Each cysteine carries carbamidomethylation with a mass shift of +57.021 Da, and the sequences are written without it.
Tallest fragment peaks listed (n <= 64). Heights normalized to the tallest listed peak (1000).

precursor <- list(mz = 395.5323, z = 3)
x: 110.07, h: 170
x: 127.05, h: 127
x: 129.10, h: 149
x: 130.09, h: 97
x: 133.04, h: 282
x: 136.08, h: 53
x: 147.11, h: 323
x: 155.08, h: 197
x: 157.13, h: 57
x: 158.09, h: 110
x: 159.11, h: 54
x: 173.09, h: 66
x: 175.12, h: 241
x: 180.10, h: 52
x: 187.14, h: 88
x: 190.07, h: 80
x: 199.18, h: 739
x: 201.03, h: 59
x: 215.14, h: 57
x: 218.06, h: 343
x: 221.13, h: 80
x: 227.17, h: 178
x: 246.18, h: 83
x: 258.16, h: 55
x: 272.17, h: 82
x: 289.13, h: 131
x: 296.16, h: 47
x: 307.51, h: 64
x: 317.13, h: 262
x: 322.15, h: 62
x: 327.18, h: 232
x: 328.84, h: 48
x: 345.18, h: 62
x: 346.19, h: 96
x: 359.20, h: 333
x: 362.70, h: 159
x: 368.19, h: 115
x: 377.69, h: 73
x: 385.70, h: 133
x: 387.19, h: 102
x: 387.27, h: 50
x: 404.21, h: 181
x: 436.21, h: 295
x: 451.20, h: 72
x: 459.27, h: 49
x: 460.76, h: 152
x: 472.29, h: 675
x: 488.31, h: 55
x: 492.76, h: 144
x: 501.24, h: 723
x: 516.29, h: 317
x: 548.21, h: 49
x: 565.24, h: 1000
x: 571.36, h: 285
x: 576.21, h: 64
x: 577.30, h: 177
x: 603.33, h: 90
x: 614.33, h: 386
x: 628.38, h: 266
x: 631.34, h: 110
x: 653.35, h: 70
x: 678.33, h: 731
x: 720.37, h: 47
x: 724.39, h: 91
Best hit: EALM(+15.99)AHGLGNR
Confidence: confident
Other candidates: none in contention
PTMs: oxidation on M4
Formula: C48H81N17O16S
Mass error: -1.4 ppm
Cleavages seen: 8 of 10
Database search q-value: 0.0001
Protein match: Delta-aminolevulinic acid dehydratase (ALAD, P13716)
Protein positions: 180-190
Species: Homo sapiens
Measured neutral mass: 1183.575 Da
Residues whose order the peaks leave open: E1-A2, G9-N10
Ion assignments: {"imm. H": 110.07, "y1-17": 158.09, "a2": 173.09, "y1": 175.12, "b3-18": 296.16, "y6(2+)": 327.18, "y9(3+)": 328.84, "y3": 346.19, "y7(2+)": 362.70, "y8-64(2+)": 404.21, "y8(2+)": 436.21, "y4": 459.27, "y9-64(2+)": 460.76, "y9(2+)": 492.76, "y5": 516.29, "y6": 653.35, "y7": 724.39}

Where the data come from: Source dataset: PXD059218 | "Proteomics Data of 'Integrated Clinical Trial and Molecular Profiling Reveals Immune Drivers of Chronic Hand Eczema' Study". Organism(s): Homo sapiens. Protease: trypsin. Spectra were acquired by HCD fragmentation; the instrument was Orbitrap Exploris 480.